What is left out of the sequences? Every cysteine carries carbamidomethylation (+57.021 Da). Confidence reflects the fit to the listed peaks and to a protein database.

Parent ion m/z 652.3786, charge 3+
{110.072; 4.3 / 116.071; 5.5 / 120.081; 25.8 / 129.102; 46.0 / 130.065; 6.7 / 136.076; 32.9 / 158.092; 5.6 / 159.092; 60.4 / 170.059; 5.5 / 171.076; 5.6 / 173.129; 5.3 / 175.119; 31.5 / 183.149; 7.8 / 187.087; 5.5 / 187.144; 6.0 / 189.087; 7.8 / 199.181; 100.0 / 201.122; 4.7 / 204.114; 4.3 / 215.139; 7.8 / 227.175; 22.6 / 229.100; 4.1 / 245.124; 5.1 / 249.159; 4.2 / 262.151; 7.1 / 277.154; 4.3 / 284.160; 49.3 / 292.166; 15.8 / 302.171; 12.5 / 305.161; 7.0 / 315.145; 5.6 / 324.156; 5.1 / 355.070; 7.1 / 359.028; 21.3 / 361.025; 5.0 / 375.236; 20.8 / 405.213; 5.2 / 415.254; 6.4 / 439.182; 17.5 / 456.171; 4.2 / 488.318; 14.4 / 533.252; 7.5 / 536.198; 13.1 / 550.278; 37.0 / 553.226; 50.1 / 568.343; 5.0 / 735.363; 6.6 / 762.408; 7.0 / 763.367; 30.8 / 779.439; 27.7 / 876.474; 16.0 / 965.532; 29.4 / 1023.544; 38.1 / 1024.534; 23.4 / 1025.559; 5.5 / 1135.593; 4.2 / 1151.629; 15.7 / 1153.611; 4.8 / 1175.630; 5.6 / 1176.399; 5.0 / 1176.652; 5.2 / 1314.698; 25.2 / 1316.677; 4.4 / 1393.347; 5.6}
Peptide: LISTLIYKFLNVPMFR - 0.99
Formula: C95H151N21O21S; Precursor error: +1.3 ppm; Explained intensity: 43%; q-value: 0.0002; Source protein: Exportin-1 (Xpo1, Q6P5F9); Residues: 246-261; Organism: Mus musculus; Order taken from the database: S3-T4, L10-V12, P13-F15
Fragment assignments:
175.119 → y1
550.278 → y4
876.474 → y7
1023.544 → y8
1151.629 → y9
1314.698 → y10
227.175 → b2
415.254 → b4
158.092 → y1-17
305.161 → y2-17
533.252 → y4-17
199.181 → a2
284.160 → int IST-18
302.171 → int IST
120.081 → imm. F
136.076 → imm. Y

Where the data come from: Sample origin: Mus musculus. Conditions of this sample: strain: C57BL/6J; material: hippocampus; time: 7 days after status epilepticus induction. Cleaved with trypsin. Note that the instrument was Q Exactive.